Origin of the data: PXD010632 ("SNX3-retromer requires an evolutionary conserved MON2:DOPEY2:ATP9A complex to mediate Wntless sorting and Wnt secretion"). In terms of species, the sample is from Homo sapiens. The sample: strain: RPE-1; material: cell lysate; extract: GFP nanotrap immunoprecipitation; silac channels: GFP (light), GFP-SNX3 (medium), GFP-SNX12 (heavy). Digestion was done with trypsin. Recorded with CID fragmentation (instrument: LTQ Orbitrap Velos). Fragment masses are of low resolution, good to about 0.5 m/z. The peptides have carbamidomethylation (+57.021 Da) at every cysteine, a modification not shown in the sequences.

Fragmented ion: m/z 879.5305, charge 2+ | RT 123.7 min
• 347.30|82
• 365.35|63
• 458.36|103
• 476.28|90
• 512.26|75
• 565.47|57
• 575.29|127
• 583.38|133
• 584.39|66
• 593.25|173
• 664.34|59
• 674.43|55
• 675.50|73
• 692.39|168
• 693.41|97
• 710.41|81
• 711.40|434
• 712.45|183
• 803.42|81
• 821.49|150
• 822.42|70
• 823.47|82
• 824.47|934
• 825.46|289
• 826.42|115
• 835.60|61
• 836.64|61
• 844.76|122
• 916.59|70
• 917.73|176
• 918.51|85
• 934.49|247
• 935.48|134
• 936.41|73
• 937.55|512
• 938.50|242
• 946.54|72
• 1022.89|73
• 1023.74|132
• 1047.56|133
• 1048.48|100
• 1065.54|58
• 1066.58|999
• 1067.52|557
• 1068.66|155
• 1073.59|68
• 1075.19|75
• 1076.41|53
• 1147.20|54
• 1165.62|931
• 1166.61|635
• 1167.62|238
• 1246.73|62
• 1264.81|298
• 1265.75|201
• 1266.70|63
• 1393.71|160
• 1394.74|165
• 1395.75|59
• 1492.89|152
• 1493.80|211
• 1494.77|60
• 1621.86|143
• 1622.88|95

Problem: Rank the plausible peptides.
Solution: K(+8)EVEVVEIIQATIIR(+10)
Chance of being right: 99%

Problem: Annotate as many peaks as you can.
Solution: 347.30 (b3-H2O) | 365.35 (b3) | 476.28 (b4-H2O) | 512.26 (y4) | 575.29 (b5-H2O) | 583.38 (y5) | 584.39 (y5 M+1) | 593.25 (b5) | 664.34 (a6) | 674.43 (b6-H2O) | 675.50 (b6-NH3) | 692.39 (b6) | 711.40 (y6) | 712.45 (y6 M+1) | 803.42 (b7-H2O) | 821.49 (b7) | 822.42 (b7 M+1) | 824.47 (y7) | 825.46 (y7 M+1) | 916.59 (b8-H2O) | 934.49 (b8) | 935.48 (b8 M+1) | 937.55 (y8) | 938.50 (y8 M+1) | 1047.56 (b9) | 1048.48 (b9 M+1) | 1066.58 (y9) | 1067.52 (y9 M+1) | 1165.62 (y10) | 1166.61 (y10 M+1) | 1264.81 (y11) | 1265.75 (y11 M+1) | 1393.71 (y12) | 1394.74 (y12 M+1) | 1492.89 (y13) | 1621.86 (y14) | 1622.88 (y14 M+1)

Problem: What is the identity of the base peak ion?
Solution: The peak at m/z 1066.58 is assigned to y9, which represents the last 9 residues (EIIQATIIR), charge 1+.